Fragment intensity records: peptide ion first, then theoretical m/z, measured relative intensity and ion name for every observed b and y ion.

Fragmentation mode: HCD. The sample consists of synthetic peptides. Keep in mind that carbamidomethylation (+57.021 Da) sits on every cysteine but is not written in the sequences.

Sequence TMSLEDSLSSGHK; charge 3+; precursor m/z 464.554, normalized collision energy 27
147.113 (2661) <y1>
233.095 (2534) <b2>
284.172 (351) <y2>
341.193 (770) <y3>
415.704 (572) <y8^2>
428.225 (2671) <y4>
480.225 (2167) <y9^2>
515.257 (7636) <y5>
536.767 (1710) <y10^2>
580.283 (9999) <y11^2>
628.341 (2666) <y6>
645.803 (1321) <y12^2>
715.373 (3803) <y7>
830.400 (5346) <y8>
959.443 (8090) <y9>

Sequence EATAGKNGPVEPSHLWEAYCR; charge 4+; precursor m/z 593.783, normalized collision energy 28
175.119 (232) <y1>
201.087 (1499) <b2>
285.129 (386) <y4^2>
302.135 (187) <b3>
335.150 (314) <y2>
440.205 (526) <y10^3>
442.690 (228) <y6^2>
498.213 (723) <y3>
499.232 (296) <y7^2>
548.593 (1398) <y13^3>
567.600 (283) <y14^3>
567.761 (1224) <y8^2>
569.250 (1384) <y4>
576.288 (236) <b12^2>
611.277 (495) <y9^2>
648.312 (648) <y16^3>
659.803 (9999) <y10^2>
667.320 (8505) <y17^3>
679.994 (140) <b19^3>
688.334 (256) <b14^2>
690.999 (5585) <y18^3>
698.293 (1977) <y5>
724.325 (2568) <y11^2>
724.681 (5678) <y19^3>
748.360 (869) <y20^3>
773.859 (1769) <y12^2>
822.385 (1110) <y13^2>
850.896 (1016) <y14^2>
884.372 (2502) <y6>
907.918 (1038) <y15^2>
997.456 (934) <y7>
1134.515 (132) <y8>
1318.600 (220) <y10>

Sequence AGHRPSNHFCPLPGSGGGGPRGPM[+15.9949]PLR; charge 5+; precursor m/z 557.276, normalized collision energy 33
129.066 (218) <b2>
175.119 (1294) <y1>
266.125 (161) <b3>
332.852 (99) <y9^3>
335.499 (144) <b9^3>
385.256 (806) <y3>
388.842 (3471) <b10^3>
421.193 (398) <b11^3>
422.226 (521) <b4>
429.210 (2712) <b8^2>
470.242 (2859) <y15^3>
498.774 (477) <y9^2>
502.744 (2685) <b9^2>
527.285 (1127) <y10^2>
555.795 (1487) <y11^2>
582.759 (9999) <b10^2>
584.306 (1947) <y12^2>
627.822 (1526) <y13^2>
631.286 (1120) <b11^2>
656.333 (3532) <y14^2>
687.828 (2964) <b12^2>
688.340 (2478) <y20^3>
704.859 (6913) <y15^2>
720.354 (569) <b7>
764.865 (420) <b14^2>
857.413 (660) <b8>
1004.481 (449) <b9>

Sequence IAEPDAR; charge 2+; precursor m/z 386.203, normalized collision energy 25
175.119 (832) <y1>
185.128 (7738) <b2>
229.622 (701) <y4^2>
246.156 (7675) <y2>
314.171 (1140) <b3>
361.183 (805) <y3>
458.236 (9247) <y4>
526.251 (78) <b5>
587.278 (8349) <y5>
658.315 (9999) <y6>

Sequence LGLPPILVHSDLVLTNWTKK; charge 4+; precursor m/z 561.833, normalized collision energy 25
147.113 (44) <y1>
171.113 (444) <b2>
284.197 (564) <b3>
338.692 (29) <y5^2>
376.255 (34) <y3>
381.250 (56) <b4>
389.216 (36) <y6^2>
445.758 (119) <y7^2>
481.265 (69) <y12^3>
495.293 (33) <y8^2>
514.288 (39) <y13^3>
551.835 (57) <y9^2>
562.335 (1149) <y4>
589.677 (40) <y15^3>
591.386 (46) <b6>
622.028 (841) <y16^3>
628.374 (56) <b12^2>
652.864 (71) <y11^2>
654.379 (9999) <y17^3>
676.378 (101) <y5>
692.073 (165) <y18^3>
711.081 (131) <y19^3>
721.394 (122) <y12^2>
770.928 (91) <y13^2>
777.425 (184) <y6>
827.470 (110) <y14^2>
884.012 (63) <y15^2>
890.509 (183) <y7>
932.538 (447) <y16^2>
981.065 (190) <y17^2>
989.578 (60) <y8>

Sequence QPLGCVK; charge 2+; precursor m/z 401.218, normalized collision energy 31
147.113 (5922) <y1>
226.119 (1033) <b2>
246.181 (1949) <y2>
337.189 (1330) <y6^2>
396.224 (976) <b4>
406.212 (1256) <y3>
463.233 (9999) <y4>
576.317 (8261) <y5>
655.323 (930) <b6>

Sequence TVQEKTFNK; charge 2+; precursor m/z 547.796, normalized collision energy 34
147.113 (8544) <y1>
201.123 (6718) <b2>
261.156 (1505) <y2>
329.182 (1520) <b3>
447.738 (1709) <y7^2>
497.272 (2529) <y8^2>
509.272 (1330) <y4>
637.367 (2844) <y5>
766.409 (5000) <y6>
894.468 (9999) <y7>

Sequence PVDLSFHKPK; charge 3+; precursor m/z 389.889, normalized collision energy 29
147.113 (2206) <y1>
197.128 (2203) <b2>
244.166 (5717) <y2>
255.163 (1620) <y4^2>
312.155 (2993) <b3>
328.698 (1120) <y5^2>
372.214 (1974) <y6^2>
372.261 (3488) <y3>
425.239 (1221) <b4>
428.756 (4299) <y7^2>
462.751 (1225) <b8^2>
486.269 (9999) <y8^2>
509.319 (3239) <y4>
512.271 (1440) <b5>
535.803 (8847) <y9^2>
656.388 (1594) <y5>
743.420 (3532) <y6>
856.504 (801) <y7>
971.531 (864) <y8>

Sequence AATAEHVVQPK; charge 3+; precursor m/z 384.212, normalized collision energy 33
143.081 (2873) <b2>
147.113 (2832) <y1>
244.166 (9999) <y2>
354.214 (5585) <y6^2>
372.224 (901) <y3>
390.206 (1216) <b8^2>
418.735 (682) <y7^2>
454.253 (2541) <y8^2>
471.293 (2418) <y4>
504.777 (1925) <y9^2>
540.296 (866) <y10^2>
570.361 (2944) <y5>
707.420 (2001) <y6>
836.462 (796) <y7>

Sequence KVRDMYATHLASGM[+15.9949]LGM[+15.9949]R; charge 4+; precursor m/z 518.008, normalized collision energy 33
175.119 (4543) <y1>
190.092 (572) <y3^2>
246.634 (1025) <y4^2>
250.153 (1029) <b4^2>
320.151 (407) <y5^2>
322.154 (1032) <y2>
368.187 (1610) <b9^3>
379.176 (9975) <y3>
392.178 (219) <y7^2>
397.205 (591) <b6^2>
405.882 (788) <b10^3>
429.561 (1409) <b11^3>
432.723 (528) <b7^2>
458.571 (376) <b12^3>
477.578 (1472) <b13^3>
483.247 (1471) <b8^2>
492.260 (5878) <y4>
499.299 (737) <b4>
526.590 (348) <b14^3>
551.777 (9999) <b9^2>
608.319 (3640) <b10^2>
630.339 (535) <b5>
638.810 (350) <y12^2>
643.837 (2191) <b11^2>
687.353 (618) <b12^2>
696.317 (688) <y6>
715.864 (5043) <b13^2>
720.342 (1045) <y13^2>
783.349 (1455) <y7>
789.382 (2075) <b14^2>
793.403 (346) <b6>
854.386 (945) <y8>
864.440 (504) <b7>
965.487 (958) <b8>
967.470 (377) <y9>

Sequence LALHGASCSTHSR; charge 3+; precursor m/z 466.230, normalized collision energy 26
175.119 (481) <y1>
185.128 (3257) <b2>
200.109 (1234) <y3^2>
250.632 (684) <y4^2>
262.151 (1782) <y2>
294.148 (417) <y5^2>
298.213 (295) <b3>
374.164 (911) <y6^2>
399.210 (2849) <y3>
417.680 (1498) <y7^2>
435.271 (832) <b4>
453.198 (496) <y8^2>
481.709 (7841) <y9^2>
500.258 (1960) <y4>
550.239 (9999) <y10^2>
563.330 (299) <b6>
587.290 (2558) <y5>
606.781 (2939) <y11^2>
642.299 (2292) <y12^2>
650.362 (633) <b7>
747.320 (922) <y6>
834.352 (662) <y7>
905.389 (579) <y8>
962.411 (1461) <y9>